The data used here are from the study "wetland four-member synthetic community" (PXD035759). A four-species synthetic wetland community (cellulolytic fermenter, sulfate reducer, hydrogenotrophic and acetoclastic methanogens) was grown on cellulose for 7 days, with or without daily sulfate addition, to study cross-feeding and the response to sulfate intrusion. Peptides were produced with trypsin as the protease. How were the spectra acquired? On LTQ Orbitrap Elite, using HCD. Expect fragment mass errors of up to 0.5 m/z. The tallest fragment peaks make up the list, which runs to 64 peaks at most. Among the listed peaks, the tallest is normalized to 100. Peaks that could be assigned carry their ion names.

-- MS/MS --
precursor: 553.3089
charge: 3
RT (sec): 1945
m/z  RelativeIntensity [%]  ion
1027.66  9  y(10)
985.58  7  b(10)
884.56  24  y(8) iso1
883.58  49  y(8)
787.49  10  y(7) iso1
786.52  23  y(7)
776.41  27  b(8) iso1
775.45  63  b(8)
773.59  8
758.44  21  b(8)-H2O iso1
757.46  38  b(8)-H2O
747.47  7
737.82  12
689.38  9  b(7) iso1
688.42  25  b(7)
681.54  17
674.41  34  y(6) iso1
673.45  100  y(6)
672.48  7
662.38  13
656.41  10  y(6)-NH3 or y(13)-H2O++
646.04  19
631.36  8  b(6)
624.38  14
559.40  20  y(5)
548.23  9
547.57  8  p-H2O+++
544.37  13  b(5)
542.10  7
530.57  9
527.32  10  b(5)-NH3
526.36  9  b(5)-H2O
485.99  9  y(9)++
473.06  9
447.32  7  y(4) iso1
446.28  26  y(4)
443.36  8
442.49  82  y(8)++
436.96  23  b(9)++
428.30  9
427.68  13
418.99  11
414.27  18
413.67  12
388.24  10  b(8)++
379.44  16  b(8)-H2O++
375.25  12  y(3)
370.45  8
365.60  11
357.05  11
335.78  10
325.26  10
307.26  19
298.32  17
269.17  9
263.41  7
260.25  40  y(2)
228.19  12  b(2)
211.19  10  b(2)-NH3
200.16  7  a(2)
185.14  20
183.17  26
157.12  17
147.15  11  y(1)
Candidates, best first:
1) KVTNTSGSPINLADLK (99%)
Modified residues: none
Intensity explained: 68%
Specificity: one end was not made by the enzyme
Stretches of unproven order: K1-V2, T3-T5